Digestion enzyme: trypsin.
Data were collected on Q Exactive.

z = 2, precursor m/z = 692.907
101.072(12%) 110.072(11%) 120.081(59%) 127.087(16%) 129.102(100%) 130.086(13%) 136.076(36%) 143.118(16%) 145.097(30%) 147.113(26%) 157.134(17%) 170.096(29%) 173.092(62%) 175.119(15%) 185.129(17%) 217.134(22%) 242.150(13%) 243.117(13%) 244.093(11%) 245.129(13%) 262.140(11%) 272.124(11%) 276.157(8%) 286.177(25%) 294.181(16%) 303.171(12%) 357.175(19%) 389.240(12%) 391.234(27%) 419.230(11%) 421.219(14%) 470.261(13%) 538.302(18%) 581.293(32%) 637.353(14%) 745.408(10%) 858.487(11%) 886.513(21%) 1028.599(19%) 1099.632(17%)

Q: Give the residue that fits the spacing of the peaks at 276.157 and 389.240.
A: Observed 113.083, residue mass 113.084, matched to leucine or isoleucine (L/I).

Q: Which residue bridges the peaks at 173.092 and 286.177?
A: It works out to 113.085, which fits leucine or isoleucine (L/I) (residue mass 113.084).

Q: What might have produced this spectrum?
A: TAIAGIIDQIIEK
Estimated confidence: confident

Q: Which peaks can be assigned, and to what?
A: {"immonium Q": 101.07, "y1-H2O": 129.10, "y1-NH3": 130.09, "a2": 145.10, "y1": 147.11, "b2": 173.09, "int(IAG)": 242.15, "y2": 276.16, "b3": 286.18, "int(IDQ)": 357.18, "y3": 389.24, "int(IIDQ)": 470.26, "y6": 745.41, "y7": 858.49, "y9": 1028.60, "y10": 1099.63}

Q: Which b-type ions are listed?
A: b2 and b3.

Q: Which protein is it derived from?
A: Apolipoprotein B (APOB, A0A3Q2HRX3), residues 2190 to 2202.

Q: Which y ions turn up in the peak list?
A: y1, y2, y3, y6, y7, y9 and y10.